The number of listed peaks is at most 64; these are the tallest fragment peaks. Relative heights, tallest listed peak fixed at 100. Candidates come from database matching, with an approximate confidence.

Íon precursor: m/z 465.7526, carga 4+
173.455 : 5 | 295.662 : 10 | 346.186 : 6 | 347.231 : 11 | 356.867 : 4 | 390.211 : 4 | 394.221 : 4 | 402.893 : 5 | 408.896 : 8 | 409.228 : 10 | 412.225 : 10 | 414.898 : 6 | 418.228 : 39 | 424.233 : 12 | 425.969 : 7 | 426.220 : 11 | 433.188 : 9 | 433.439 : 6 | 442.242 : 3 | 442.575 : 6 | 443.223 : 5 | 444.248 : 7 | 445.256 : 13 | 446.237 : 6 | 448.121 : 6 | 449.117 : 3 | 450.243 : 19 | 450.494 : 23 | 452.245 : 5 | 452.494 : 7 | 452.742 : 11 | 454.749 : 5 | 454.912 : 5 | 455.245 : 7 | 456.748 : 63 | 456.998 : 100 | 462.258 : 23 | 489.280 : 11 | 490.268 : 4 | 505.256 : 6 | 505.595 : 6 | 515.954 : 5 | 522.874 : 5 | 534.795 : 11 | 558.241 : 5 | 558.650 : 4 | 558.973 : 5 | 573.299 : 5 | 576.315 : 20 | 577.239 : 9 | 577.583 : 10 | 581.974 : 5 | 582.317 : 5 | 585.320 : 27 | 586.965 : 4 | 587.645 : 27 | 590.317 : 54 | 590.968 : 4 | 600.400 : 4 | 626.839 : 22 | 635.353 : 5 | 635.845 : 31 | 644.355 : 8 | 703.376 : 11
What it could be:
  VSETRRPLETTQDSLK [good, 90%]
Species: Mus musculus
Precursor neutral mass: 1858.981 Da
Order taken from the database: S2-R5, R6-E9, S14-K16
Peak identities: 295.662 -> y5(2+), 346.186 -> y6(2+), 347.231 -> y3, 356.867 -> b9(3+), 424.233 -> b11(3+), 444.248 -> y4-H2O, 462.258 -> y4, 505.256 -> b13(3+), 505.595 -> b13(3+) 13C, 534.795 -> b9(2+), 573.299 -> b5, 576.315 -> b10-H2O(2+), 585.320 -> b10(2+), 587.645 -> y15(3+), 590.317 -> y5, 626.839 -> b11-H2O(2+), 635.353 -> y11-H2O(2+), 635.845 -> b11(2+), 644.355 -> y11(2+)

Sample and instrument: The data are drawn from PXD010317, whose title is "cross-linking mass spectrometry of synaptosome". Sample source (organism): Mus musculus. Conditions of this sample: run type: fraction series; strain: C57BL/6; material: cerebellum; extract: synaptosome fraction; treatment: DSSO cross-linking; fraction: SCX fraction 19. Protein digestion was performed with trypsin. Instrument used: LTQ Orbitrap Elite. Fragmentation used: CID.